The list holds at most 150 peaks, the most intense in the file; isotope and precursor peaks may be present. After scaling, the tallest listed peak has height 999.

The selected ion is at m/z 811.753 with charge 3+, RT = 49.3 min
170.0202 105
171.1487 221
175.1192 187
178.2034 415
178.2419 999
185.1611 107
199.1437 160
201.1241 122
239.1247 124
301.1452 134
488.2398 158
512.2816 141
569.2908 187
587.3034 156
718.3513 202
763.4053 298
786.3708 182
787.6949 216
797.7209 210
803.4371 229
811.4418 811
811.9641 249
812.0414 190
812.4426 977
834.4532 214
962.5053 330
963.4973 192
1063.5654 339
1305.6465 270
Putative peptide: VVDSSVMPTIVGGQTGAATMALAEK (90%)
PTMs: none; Formula: C103H177N27O36S2; Calculated monoisotopic mass: 2432.2291 Da; Bonds covered: 9 of 24; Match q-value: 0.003; Residues the ladder does not order: D3-S5, P8-V11, G12-Q14, G16-A17, T19-K25
Annotation: 763.4053 (y7) | 834.4532 (y8) | 962.5053 (y10) | 1063.5654 (y11) | 1305.6465 (y14) | 199.1437 (b2) | 488.2398 (b5) | 587.3034 (b6) | 718.3513 (b7) | 569.2908 (b6-18) | 171.1487 (a2)

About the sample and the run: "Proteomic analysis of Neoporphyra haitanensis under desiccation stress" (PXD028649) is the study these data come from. Species sampled: Pyropia haitanensis. Proteolysis was carried out with trypsin. Instrument: Orbitrap Fusion Lumos, HCD.